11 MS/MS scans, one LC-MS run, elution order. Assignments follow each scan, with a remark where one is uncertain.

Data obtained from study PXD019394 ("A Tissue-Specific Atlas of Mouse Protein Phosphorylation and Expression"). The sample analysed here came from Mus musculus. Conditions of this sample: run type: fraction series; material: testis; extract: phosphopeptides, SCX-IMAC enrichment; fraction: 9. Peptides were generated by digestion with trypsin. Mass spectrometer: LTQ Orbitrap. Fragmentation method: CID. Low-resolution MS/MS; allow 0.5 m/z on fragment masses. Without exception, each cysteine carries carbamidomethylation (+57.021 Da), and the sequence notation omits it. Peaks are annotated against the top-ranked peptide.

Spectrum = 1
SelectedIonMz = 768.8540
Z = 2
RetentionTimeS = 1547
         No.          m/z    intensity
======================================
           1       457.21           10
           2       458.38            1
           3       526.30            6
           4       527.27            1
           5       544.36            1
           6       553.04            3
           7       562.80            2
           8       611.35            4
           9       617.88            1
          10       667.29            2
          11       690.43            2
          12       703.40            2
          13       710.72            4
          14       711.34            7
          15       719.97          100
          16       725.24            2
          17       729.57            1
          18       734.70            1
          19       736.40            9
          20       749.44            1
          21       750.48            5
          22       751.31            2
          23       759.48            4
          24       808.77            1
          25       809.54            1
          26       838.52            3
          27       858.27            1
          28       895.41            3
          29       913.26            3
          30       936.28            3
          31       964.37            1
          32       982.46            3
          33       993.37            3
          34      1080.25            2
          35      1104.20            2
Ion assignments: 457.21 = y4 | 936.28 = y8 | 993.37 = y9 +G | 611.35 = y11++ +VE | 725.24 = y13++ +VE | 913.26 = b9 | 838.52 = y8-H3PO4 | 982.46 = b10-H3PO4 | 719.97 = p-H3PO4++ | 458.38 = y4 iso1
Top hit: SVEVEGPSKS(ph)PQGR
Assignment confidence: fairly high, 85%
Modified residues: phosphorylation on S10
Chemical formula: C60H102N19O26P
Error: -3.0 ppm
Neutral mass: 1535.693 Da
Order taken from the database: V2-E3, V4-E5, P7-K9, P11-R14

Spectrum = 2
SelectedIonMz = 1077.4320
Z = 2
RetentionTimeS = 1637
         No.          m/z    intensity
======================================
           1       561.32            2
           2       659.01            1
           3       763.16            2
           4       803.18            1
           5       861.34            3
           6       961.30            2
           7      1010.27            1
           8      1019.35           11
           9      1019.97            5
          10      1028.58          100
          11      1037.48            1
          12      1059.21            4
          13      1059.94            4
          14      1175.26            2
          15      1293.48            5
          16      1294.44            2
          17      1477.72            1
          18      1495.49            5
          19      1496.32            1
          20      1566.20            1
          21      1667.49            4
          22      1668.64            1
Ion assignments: 803.18 = y8 | 961.30 = y10 +SA | 1293.48 = y14 | 1495.49 = y16 +SD | 1667.49 = y18 +GD | 659.01 = b5 | 763.16 = b7-H3PO4 | 1175.26 = b11-H2O | 1028.58 = p-H3PO4++ | 1294.44 = y14 iso1 | 1496.32 = y16 iso1 | 1668.64 = y18 iso1
Top hit: RYS(ph)GDSDSSASSAQSGPMGAR
Assignment confidence: medium, 80%
Neutral mass: 2152.849 Da

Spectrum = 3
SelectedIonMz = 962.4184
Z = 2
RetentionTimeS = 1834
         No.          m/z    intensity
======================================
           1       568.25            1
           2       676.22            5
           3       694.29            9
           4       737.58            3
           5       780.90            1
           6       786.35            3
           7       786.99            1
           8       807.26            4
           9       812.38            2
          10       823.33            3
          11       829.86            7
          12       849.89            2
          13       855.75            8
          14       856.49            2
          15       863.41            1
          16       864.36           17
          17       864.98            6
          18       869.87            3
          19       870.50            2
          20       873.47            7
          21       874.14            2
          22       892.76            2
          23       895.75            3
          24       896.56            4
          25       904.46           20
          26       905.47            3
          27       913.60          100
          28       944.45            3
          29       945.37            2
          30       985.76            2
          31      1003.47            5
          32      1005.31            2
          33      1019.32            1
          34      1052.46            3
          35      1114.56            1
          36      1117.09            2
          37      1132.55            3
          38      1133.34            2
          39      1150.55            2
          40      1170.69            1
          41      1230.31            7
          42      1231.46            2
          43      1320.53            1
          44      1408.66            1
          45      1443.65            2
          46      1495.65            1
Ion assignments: 694.29 = y6 | 807.26 = y7 +L | 1003.47 = y9 +PV | 786.35 = y14++ | 869.87 = y15++ +S(ph) | 1117.09 = b10 | 1230.31 = b11 +L | 676.22 = y6-H2O | 823.33 = b8-H3PO4 | 1019.32 = b10-H3PO4 | 1132.55 = b11-H3PO4 | 1495.65 = b14-H3PO4 | 913.60 = p-H3PO4++ | 1231.46 = b11 iso1
Top hit: ANS(ph)KSEGS(ph)PVLPHEPSK
Assignment confidence: fairly high, 95%
Modified residues: phosphorylation on S3 and phosphorylation on S8
Chemical formula: C75H124N22O33P2
Error: +2.4 ppm
Neutral mass: 1922.822 Da
Order taken from the database: A1-N2, K4-S8, P9-V10, P12-K17

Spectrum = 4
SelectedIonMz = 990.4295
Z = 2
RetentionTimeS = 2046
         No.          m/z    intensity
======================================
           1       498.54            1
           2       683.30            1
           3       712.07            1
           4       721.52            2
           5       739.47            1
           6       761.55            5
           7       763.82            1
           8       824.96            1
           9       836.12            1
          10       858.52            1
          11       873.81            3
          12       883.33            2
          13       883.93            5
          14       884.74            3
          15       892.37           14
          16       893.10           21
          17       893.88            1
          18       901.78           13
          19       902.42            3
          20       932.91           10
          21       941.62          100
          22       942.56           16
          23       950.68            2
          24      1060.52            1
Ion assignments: 739.47 = y6 | 761.55 = y12++ | 873.81 = y14++ +GS(ph) | 902.42 = y7-H2O | 941.62 = p-H3PO4++
Top hit: SFGS(ph)PNRAYT(ph)HQVVTR
Assignment confidence: low, 45%
Next best: SFGS(ph)PNRAYTHQVVT(ph)R (very low, 25%); S(ph)FGSPNRAYT(ph)HQVVTR (very low, 5%)
Too few site-determining ions to place the modification firmly.
Neutral mass: 1978.844 Da

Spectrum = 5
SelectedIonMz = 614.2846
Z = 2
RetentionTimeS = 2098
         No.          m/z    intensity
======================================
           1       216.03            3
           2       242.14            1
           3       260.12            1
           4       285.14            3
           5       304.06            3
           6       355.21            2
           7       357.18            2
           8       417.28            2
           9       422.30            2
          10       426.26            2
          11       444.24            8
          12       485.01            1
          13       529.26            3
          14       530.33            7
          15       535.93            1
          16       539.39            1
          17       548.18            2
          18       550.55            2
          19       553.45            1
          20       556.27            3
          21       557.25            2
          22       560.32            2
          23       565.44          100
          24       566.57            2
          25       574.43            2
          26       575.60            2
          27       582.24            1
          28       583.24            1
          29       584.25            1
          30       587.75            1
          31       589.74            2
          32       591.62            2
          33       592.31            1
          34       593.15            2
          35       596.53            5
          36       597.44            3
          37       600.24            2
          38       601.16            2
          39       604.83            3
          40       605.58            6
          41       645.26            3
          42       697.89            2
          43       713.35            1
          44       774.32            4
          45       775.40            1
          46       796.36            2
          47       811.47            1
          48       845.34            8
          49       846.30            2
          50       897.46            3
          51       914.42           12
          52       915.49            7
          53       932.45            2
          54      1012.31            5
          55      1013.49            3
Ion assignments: 304.06 = y2 +ER | 417.28 = y3 +L | 530.33 = y4 +L | 645.26 = y5 +D | 774.32 = y6 +E | 845.34 = y7 +A | 1012.31 = y8 +S(ph) | 216.03 = b2 +SK | 914.42 = y8-H3PO4 | 285.14 = b3-H3PO4 | 600.24 = b6-H3PO4 | 713.35 = b7-H3PO4 | 565.44 = p-H3PO4++ | 775.40 = y6 iso1 | 846.30 = y7 iso1 | 915.49 = y8-H3PO4 iso1 | 1013.49 = y8 iso1
Top hit: SKS(ph)AEDLLER
Assignment confidence: medium, 80%
Next best: S(ph)KSAEDLLER (very low, 20%)
Too few site-determining ions to place the modification firmly.
Neutral mass: 1226.555 Da

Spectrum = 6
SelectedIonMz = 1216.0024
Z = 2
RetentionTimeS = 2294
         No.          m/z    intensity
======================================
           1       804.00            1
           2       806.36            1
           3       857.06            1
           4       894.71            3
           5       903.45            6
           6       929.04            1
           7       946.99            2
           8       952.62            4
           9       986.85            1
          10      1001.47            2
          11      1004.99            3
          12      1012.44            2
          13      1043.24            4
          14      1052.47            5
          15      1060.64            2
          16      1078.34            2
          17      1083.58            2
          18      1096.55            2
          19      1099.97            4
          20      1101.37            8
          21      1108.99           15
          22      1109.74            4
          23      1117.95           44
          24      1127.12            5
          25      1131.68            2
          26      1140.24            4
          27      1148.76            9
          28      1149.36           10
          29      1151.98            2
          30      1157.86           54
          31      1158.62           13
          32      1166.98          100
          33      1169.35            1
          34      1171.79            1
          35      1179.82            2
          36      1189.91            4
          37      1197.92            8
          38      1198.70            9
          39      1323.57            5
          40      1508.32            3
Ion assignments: nothing assigned
Top hit: none found
Neutral mass: 2429.990 Da

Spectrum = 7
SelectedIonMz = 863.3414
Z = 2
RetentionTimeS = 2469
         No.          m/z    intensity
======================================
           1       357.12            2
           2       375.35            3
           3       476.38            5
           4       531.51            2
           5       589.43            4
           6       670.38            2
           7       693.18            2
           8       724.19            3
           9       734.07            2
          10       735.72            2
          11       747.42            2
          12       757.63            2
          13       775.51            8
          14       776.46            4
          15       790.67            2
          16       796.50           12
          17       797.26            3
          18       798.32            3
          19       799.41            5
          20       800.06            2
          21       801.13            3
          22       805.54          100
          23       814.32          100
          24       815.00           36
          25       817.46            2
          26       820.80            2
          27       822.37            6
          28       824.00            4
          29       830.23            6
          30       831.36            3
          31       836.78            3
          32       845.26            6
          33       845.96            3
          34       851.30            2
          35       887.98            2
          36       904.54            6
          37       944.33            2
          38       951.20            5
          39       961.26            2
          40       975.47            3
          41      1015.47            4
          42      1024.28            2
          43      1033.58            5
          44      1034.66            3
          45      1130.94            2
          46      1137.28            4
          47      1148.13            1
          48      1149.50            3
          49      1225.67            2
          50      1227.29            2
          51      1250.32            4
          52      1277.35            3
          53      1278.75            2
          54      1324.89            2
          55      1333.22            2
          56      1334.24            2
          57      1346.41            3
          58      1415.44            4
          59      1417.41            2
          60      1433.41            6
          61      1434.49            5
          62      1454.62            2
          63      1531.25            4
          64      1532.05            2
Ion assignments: 375.35 = y3 +AER | 476.38 = y4 +T | 589.43 = y5 +L | 775.51 = y6 +W | 904.54 = y7 +E | 1033.58 = y8 +E | 693.18 = b6 | 822.37 = b7 +E | 951.20 = b8 +E | 1137.28 = b9 +W | 1250.32 = b10 +L | 1015.47 = y8-H2O | 724.19 = b7-H3PO4 | 814.32 = p-H3PO4++ | 776.46 = y6 iso1 | 1034.66 = y8 iso1
Top hit: HGSS(ph)EDEEWLTAER
Assignment confidence: medium, 65%
Next best: HGS(ph)SEDEEWLTAER (very low, 35%)
Too few site-determining ions to place the modification firmly.
Neutral mass: 1724.668 Da

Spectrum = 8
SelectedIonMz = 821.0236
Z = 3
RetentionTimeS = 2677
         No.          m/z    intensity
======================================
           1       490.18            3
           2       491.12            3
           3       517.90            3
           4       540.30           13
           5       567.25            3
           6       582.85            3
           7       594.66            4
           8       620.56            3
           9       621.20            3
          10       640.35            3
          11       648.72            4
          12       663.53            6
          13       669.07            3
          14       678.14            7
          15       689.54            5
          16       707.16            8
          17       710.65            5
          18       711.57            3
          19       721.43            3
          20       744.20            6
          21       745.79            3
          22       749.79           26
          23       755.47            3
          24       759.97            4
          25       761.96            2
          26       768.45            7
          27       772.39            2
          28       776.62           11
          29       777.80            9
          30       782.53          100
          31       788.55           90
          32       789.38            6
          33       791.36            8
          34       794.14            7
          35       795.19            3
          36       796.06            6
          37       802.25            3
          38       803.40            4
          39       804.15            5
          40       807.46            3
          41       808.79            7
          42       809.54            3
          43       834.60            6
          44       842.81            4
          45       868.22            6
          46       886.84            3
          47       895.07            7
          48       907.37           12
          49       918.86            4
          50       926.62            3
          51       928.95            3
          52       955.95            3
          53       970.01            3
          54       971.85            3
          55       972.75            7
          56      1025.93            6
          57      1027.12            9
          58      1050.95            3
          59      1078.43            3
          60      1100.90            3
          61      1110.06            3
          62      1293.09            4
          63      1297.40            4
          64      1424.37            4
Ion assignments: 540.30 = y4 | 707.16 = y5 +S(ph) | 794.14 = y6 +S | 907.37 = y7 +I | 1025.93 = y19++ | 868.22 = b8 | 1297.40 = b12 | 1078.43 = b20++ | 788.55 = p-H3PO4+++ | 795.19 = y6 iso1
Top hit: RSS(ph)AGSLESNVEGSIISS(ph)PHMR
Assignment confidence: low, 40%
Next best: RS(ph)SAGSLESNVEGSIISS(ph)PHMR (very low, 30%); RSSAGS(ph)LESNVEGSIISS(ph)PHMR (very low, 20%); RSSAGSLES(ph)NVEGSIISS(ph)PHMR (very low, 5%)
Too few site-determining ions to place the modification firmly.
Neutral mass: 2460.049 Da

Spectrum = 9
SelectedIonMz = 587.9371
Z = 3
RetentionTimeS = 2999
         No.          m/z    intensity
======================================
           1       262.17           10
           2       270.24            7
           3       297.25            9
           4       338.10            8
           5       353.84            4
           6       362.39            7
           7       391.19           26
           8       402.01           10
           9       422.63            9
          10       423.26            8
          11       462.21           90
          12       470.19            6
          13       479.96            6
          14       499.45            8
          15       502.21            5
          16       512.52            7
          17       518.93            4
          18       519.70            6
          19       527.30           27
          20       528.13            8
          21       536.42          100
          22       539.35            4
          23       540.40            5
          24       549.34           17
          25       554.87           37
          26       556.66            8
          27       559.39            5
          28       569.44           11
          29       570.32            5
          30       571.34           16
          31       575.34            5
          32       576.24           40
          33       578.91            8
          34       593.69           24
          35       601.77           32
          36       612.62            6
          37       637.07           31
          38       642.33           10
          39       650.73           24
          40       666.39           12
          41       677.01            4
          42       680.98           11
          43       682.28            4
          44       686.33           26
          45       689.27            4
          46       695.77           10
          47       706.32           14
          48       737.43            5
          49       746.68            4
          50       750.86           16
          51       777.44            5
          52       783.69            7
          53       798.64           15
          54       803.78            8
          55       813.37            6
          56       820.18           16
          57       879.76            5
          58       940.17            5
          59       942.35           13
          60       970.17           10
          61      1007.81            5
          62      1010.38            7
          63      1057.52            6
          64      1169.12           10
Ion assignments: 262.17 = y2 +SR | 391.19 = y3 +E | 462.21 = y4 +A | 297.25 = y5++ +M | 706.32 = y6 +L | 353.84 = y6++ | 270.24 = b2 +RL | 666.39 = b5 +S(ph)TQ | 813.37 = b6 +F | 942.35 = b7 +E | 650.73 = b10++ +NLM | 686.33 = b11++ +A | 750.86 = b12++ +E | 575.34 = y5-H2O | 689.27 = y6-NH3 | 422.63 = b7-H3PO4++ | 479.96 = b8-H3PO4++ | 519.70 = b8-H2O++ | 536.42 = b9-H3PO4++ | 601.77 = b10-H3PO4++ | 637.07 = b11-H3PO4++ | 576.24 = b9-H2O++ or y5-NH3 | 554.87 = p-H3PO4+++
Top hit: RLS(ph)TQFENLMAESR
Assignment confidence: medium, 70%
Next best: RLST(ph)QFENLMAESR (very low, 30%)
Too few site-determining ions to place the modification firmly.
Neutral mass: 1760.789 Da

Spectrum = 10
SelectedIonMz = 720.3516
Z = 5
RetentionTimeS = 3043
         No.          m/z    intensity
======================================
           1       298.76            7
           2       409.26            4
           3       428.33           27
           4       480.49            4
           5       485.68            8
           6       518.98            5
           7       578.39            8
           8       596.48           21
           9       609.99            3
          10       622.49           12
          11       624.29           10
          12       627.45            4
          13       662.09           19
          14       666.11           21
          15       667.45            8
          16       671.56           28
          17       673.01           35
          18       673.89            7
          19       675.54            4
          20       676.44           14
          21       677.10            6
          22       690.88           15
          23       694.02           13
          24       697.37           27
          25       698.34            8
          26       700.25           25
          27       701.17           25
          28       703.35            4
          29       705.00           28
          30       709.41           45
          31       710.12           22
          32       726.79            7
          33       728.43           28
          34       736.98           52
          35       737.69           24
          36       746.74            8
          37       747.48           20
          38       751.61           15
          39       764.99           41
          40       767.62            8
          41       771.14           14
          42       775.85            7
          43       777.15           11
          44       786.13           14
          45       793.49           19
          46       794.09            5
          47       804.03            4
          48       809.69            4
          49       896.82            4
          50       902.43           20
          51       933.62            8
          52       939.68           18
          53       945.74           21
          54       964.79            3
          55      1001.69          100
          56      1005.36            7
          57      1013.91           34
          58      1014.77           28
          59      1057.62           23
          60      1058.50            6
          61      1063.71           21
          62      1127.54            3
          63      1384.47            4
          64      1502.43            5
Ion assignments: 428.33 = y4 | 596.48 = y6 +PA | 298.76 = y6++ | 667.45 = y7 +A | 622.49 = y13++ | 673.01 = y14++ +T | 736.98 = y15++ +Q | 480.49 = b4 | 1013.91 = b17++ | 1063.71 = b18++ +V | 709.41 = b18+++ | 1127.54 = b19++ +Q | 945.74 = b25+++ | 578.39 = y6-H2O | 747.48 = y8-NH3 | 676.44 = b17+++ or b11-H2O++
Top hit: SS(ph)PQLDPLRKS(ph)PTMEQAVQTASAHLPAPAPVGR
Assignment confidence: very low, 30%
Next best: S(ph)SPQLDPLRKS(ph)PTMEQAVQTASAHLPAPAPVGR (very low, 25%); SS(ph)PQLDPLRKSPT(ph)MEQAVQTASAHLPAPAPVGR (very low, 10%); S(ph)S(ph)PQLDPLRKSPTMEQAVQTASAHLPAPAPVGR (very low, 10%)
Too few site-determining ions to place the modification firmly.
Neutral mass: 3596.722 Da

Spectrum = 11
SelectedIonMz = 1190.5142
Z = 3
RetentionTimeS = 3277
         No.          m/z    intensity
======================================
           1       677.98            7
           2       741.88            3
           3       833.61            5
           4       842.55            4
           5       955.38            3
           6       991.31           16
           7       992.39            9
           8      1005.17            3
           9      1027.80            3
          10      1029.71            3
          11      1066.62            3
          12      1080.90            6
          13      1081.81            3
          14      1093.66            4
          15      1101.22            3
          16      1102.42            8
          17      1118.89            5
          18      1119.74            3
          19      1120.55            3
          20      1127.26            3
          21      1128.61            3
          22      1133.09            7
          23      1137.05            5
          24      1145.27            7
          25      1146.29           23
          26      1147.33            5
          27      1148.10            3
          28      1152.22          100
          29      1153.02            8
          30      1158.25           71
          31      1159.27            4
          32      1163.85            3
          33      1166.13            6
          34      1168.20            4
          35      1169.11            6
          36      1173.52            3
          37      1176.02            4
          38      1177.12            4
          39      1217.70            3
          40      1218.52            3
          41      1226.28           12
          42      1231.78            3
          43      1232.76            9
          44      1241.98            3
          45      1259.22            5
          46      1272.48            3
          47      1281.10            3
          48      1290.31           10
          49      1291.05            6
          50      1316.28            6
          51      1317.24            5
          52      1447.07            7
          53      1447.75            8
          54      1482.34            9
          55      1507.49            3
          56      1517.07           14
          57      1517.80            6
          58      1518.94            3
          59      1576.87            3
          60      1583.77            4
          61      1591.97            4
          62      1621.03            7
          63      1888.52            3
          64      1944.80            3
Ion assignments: 991.31 = y8 | 1218.52 = y10 +VQ | 1145.27 = y20++ | 1259.22 = y22++ +DI | 1316.28 = y23++ +N | 1944.80 = b17 | 1226.28 = b22++ | 1290.31 = b23++ +Q | 1576.87 = b28++ | 1102.42 = y9-NH3 | 955.38 = b9-H3PO4 | 1507.49 = b13-NH3 | 1158.25 = p-H3PO4+++ | 992.39 = y8 iso1
Top hit: S(ph)STFSSFDNDIENHLIGGHNVVQPTDMEENR
Assignment confidence: very low, 30%
Next best: SS(ph)TFSSFDNDIENHLIGGHNVVQPTDMEENR (very low, 20%); SSTFS(ph)SFDNDIENHLIGGHNVVQPTDMEENR (very low, 15%); SSTFSS(ph)FDNDIENHLIGGHNVVQPTDMEENR (very low, 15%)
Too few site-determining ions to place the modification firmly.
Neutral mass: 3568.521 Da